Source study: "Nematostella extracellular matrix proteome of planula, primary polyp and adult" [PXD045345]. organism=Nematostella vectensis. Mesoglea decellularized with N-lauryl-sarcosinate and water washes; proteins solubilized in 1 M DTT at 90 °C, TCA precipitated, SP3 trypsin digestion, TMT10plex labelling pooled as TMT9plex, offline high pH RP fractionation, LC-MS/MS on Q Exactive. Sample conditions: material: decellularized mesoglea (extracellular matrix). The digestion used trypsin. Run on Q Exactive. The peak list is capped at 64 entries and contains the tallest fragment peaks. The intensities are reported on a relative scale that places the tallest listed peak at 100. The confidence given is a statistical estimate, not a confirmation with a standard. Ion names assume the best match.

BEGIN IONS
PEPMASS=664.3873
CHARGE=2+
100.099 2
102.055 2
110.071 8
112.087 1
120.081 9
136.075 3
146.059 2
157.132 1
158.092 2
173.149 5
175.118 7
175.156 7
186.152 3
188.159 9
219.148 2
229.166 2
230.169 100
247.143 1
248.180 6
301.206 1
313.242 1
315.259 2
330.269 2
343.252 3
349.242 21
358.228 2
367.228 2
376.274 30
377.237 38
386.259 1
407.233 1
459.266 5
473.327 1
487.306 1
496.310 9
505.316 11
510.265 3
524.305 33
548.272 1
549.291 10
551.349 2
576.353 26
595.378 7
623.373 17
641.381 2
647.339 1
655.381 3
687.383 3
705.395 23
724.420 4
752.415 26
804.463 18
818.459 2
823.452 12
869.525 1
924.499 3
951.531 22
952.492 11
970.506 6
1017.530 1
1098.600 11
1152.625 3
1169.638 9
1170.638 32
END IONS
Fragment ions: 376.274 [y1]; 505.316 [y2]; 576.353 [y3]; 705.395 [y4]; 804.463 [y5]; 951.531 [y6]; 377.237 [b1]; 524.305 [b2]; 623.373 [b3]; 752.415 [b4]; 823.452 [b5]; 952.492 [b6]; 487.306 [y2-H2O]; 687.383 [y4-H2O]; 349.242 [a1]; 496.310 [a2]; 595.378 [a3]; 724.420 [a4]; 924.499 [a6]; 655.381 [prec-H2O++]; 219.148 [int FV-CO]; 247.143 [int FV]; 102.055 [immonium E]; 120.081 [immonium F]; 230.169 [cleaved tag]
Suggested sequence: [TMT6plex]-FFVEAEK[TMT6plex]
Certainty: 99%
Monoisotopic mass: 1326.7589 Da | Cleavages seen: 6 of 6 | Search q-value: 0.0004 | Taxon: Nematostella vectensis | Measured neutral mass: 1326.760 Da